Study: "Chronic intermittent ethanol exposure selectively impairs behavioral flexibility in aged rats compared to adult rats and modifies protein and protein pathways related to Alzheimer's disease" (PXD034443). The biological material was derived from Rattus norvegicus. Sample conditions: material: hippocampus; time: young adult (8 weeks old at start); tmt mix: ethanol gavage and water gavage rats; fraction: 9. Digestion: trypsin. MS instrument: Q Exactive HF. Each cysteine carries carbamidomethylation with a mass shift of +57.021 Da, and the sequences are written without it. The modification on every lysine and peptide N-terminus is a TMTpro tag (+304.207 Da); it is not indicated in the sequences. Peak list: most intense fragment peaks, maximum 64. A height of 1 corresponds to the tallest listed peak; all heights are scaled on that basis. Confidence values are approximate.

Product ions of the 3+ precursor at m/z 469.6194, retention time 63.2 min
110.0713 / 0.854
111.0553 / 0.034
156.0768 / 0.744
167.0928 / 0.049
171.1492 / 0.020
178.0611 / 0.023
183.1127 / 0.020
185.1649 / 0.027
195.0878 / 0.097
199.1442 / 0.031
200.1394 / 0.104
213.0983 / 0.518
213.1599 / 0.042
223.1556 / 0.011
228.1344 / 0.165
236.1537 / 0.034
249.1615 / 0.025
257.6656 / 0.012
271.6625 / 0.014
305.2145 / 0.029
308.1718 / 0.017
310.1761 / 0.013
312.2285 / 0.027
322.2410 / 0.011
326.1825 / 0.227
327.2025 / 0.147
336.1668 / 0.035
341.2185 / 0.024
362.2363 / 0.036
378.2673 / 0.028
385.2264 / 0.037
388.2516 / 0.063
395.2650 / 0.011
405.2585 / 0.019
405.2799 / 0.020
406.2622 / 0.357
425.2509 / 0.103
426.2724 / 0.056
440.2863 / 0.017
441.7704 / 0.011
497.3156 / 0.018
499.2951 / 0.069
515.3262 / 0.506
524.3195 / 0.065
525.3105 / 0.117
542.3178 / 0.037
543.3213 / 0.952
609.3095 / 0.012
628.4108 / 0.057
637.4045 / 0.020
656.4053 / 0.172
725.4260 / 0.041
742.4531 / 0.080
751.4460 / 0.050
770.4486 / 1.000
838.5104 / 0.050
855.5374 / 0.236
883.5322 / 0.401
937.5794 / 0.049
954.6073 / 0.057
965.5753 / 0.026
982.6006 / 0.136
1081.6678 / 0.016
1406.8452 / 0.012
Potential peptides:
#1 THINIVVIGH 99%
Elemental formula: C58[13C]7H108N16[15N]2O16
Theoretical neutral mass: 1405.8366 Da
Error: -0.2 ppm
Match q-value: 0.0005
Observed mass: 1405.836 Da
Peptide ends: one end was not made by the enzyme
Order not fixed by the main ion series: none
Identified fragments: 156.0768: y1, 213.0983: y2, 326.1825: y3, 425.2509: y4, 524.3195: y5, 637.4045: y6, 751.4460: y7, 406.2622: b1, 543.3213: b2, 656.4053: b3, 770.4486: b4, 883.5322: b5, 982.6006: b6, 1081.6678: b7, 195.0878: y2-H2O, 308.1718: y3-H2O, 525.3105: b2-H2O, 965.5753: b6-NH3, 378.2673: a1, 515.3262: a2, 628.4108: a3, 742.4531: a4, 855.5374: a5, 954.6073: a6, 1406.8452: precursor, 171.1492: internal VV-CO, 185.1649: internal IV-CO, 199.1442: internal VV, 200.1394: internal IN-CO, 213.1599: internal IV, 228.1344: internal IN, 312.2285: internal IVV, 327.2025: internal NIV, 341.2185: internal INI, 426.2724: internal NIVV, 440.2863: internal INIV, 110.0713: Imm-H, 305.2145: whole tag